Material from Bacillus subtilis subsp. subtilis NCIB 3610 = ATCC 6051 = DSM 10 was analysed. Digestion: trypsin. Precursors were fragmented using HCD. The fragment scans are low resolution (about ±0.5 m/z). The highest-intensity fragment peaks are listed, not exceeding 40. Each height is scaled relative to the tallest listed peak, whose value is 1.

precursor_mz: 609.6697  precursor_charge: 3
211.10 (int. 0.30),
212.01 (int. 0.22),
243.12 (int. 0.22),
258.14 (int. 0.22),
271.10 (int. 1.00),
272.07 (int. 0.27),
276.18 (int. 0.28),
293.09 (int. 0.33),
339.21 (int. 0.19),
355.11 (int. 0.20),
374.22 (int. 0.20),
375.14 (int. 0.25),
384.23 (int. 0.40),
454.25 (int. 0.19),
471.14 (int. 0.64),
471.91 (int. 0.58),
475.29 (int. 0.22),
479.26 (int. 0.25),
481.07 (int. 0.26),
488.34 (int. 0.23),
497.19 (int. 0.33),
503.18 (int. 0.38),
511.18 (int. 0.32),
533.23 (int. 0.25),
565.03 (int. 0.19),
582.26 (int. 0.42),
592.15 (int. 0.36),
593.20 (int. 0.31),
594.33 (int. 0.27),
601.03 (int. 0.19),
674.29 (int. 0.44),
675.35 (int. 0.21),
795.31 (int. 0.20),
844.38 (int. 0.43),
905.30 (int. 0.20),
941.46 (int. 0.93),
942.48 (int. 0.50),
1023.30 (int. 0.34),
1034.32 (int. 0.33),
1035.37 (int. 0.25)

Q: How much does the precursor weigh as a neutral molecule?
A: The m/z less the proton mass (1.00728), all multiplied by 3, is 1825.987 Da.

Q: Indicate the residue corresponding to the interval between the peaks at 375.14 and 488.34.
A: Gap of 113.20 observed, consistent with residue mass 113.08 for leucine or isoleucine (L/I).

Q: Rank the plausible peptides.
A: NGVIPIYEPGLADLVEK
Estimated confidence: confident

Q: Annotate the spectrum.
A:
| m/z | ion |
|---|---|
| 276.18 | y_2 |
| 375.14 | y_3 |
| 488.34 | y_4 |
| 674.29 | y_6 |
| 844.38 | y_8 |
| 941.46 | y_9 |
| 471.14 | y_9++ |
| 271.10 | b_3 |
| 384.23 | b_4 |
| 481.07 | b_5 |
| 258.14 | y_2-H2O |
| 243.12 | a_3 |
| 675.35 | y_6 isotope |
| 942.48 | y_9 isotope |

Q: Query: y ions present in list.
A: y2, y3, y4, y6, y8 and y9.